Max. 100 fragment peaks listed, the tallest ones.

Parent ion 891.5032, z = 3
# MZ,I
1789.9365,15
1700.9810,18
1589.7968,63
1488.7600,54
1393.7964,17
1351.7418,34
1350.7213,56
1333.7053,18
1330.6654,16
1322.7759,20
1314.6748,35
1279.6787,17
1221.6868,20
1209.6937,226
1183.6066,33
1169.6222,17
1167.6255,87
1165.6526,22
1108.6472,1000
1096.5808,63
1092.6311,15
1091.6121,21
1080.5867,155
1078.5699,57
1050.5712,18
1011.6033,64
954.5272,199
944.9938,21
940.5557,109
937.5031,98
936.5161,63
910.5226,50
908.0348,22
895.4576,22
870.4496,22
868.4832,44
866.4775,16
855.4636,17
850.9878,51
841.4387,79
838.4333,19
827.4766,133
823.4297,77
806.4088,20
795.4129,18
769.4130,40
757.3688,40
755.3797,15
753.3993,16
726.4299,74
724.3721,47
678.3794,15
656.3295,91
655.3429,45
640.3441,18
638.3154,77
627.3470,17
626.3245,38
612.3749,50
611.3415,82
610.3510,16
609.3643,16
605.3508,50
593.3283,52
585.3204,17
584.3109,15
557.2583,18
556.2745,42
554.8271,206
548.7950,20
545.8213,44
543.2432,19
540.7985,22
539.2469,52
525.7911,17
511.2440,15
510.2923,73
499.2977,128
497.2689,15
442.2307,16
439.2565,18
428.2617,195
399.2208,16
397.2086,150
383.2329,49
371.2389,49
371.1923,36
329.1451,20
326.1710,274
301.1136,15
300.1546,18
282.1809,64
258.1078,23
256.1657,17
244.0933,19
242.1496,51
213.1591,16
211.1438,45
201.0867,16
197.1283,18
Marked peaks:
y3	371.2389
y4	428.2617
y5	499.2977
y6	612.3749
y7	726.4299
y8	827.4766
y9	940.5557
y10	1011.6033
y11	1108.6472
y11++	554.8271
y12	1209.6937
y12++	605.3508
y13	1322.7759
y14	1393.7964
b3	256.1657
b6	556.2745
b7	655.3429
b9	841.4387
b10	954.5272
b13	1279.6787
b14	1350.7213
y11-NH3	1091.6121
y11-H2O++	545.8213
y17-H2O	1700.9810
y17-H2O++	850.9878
y18-NH3++	908.0348
b6-NH3	539.2469
b7-NH3	638.3154
b8-H2O	724.3721
b9-H2O	823.4297
b10-H2O	936.5161
b10-NH3	937.5031
b14-NH3	1333.7053
a7	627.3470
internal-PV	197.1283
internal-LP	211.1438
internal-VL	213.1591
internal-ALG	242.1496
internal-NE	244.0933
internal-PAL	282.1809
internal-LDA	300.1546
internal-GNE	301.1136
internal-PLD	326.1710
internal-PLDA	397.2086
internal-LPLD	439.2565
internal-PALTN	497.2689
internal-PLDAL	510.2923
internal-PALTNL	610.3510
internal-PLDALT	611.3415
Putative IDs: {"AALGNEVSVLPLDALTPALTNLAGPVR": 0.98}
Mods: none | Molecular formula: C119H202N32O37 | Precursor error: -1.2 ppm | Matched intensity: 72% | Bonds covered: 17 of 26 | Protein: Peptidase M24 (Pden_2193, A1B441) | Taxon: Paracoccus denitrificans | Neutral mass: 2671.488 Da | Stretches of unproven order: A1-L3, G4-E6, S8-V9, P11-D13, P25-R27

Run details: Derived from Paracoccus denitrificans SD1. Sample details: material: cells. The enzyme used for digestion was trypsin. Spectra were acquired by HCD fragmentation; the instrument was Orbitrap Exploris 480.